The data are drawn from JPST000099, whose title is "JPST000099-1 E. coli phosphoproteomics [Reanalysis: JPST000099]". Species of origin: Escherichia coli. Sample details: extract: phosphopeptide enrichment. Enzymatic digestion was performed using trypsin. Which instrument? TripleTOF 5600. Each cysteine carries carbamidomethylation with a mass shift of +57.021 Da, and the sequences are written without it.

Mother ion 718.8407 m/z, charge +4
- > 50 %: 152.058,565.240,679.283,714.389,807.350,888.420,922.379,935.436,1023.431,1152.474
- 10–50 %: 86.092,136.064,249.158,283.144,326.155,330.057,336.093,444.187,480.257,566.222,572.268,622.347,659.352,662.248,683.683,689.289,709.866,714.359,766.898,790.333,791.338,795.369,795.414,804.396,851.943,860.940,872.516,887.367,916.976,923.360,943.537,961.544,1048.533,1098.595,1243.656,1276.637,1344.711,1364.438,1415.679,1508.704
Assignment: EPIPVRPTAHYTMGGIETDQNCETR
How sure: 90%
Mods: only the fixed ones
Monoisotopic mass: 2871.3280 Da
Precursor error: +2.0 ppm
Intensity explained: 44%
Bond coverage: 9 of 24
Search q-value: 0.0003
Organism: Escherichia coli
Observed mass: 2871.334 Da
Order not shown by the fragments: E1-A9, Y11-G15, C22-R25
Matched peaks: y4 at 565.240, y5-NH3 at 662.248, y5 at 679.283, b14-H2O++ at 766.898, b15-H2O++ at 795.414, b15++ at 804.396, y6 at 807.350, b16-H2O++ at 851.943, b16++ at 860.940, b8-H2O at 872.516, y7 at 922.379, b9-H2O at 943.537, b9 at 961.544, y8 at 1023.431, b10 at 1098.595, y9 at 1152.474, b11-H2O at 1243.656, b12-H2O at 1344.711